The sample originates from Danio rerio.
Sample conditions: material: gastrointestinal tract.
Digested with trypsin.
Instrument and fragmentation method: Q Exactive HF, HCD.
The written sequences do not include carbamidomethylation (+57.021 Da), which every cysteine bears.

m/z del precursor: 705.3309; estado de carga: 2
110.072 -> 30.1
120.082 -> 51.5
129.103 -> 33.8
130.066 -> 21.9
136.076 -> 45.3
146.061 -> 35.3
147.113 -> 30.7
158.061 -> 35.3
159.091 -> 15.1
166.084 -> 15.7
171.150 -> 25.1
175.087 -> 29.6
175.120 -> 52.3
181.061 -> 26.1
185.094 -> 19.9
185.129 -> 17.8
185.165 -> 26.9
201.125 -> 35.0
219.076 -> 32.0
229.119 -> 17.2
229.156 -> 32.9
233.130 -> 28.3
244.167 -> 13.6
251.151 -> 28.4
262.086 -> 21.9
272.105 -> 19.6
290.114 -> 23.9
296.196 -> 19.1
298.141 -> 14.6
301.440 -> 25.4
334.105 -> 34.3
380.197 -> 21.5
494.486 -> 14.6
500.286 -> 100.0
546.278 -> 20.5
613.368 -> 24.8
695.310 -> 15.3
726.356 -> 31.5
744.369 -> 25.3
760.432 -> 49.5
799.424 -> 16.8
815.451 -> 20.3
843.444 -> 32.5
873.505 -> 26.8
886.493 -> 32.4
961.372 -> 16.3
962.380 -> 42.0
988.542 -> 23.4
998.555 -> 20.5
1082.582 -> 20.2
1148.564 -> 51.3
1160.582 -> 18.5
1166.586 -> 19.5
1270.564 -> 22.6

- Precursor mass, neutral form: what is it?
  1408.647 Da = 2 × (m/z − 1.00728).

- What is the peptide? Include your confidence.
  NM(ox)CDIFIPLDR [99%]

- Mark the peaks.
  {"120.082": "imm. F", "175.120": "y1", "262.086": "b2", "500.286": "y4", "613.368": "y5", "760.432": "y6", "873.505": "y7", "988.542": "y8", "1148.564": "y9"}

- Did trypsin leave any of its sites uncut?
  None.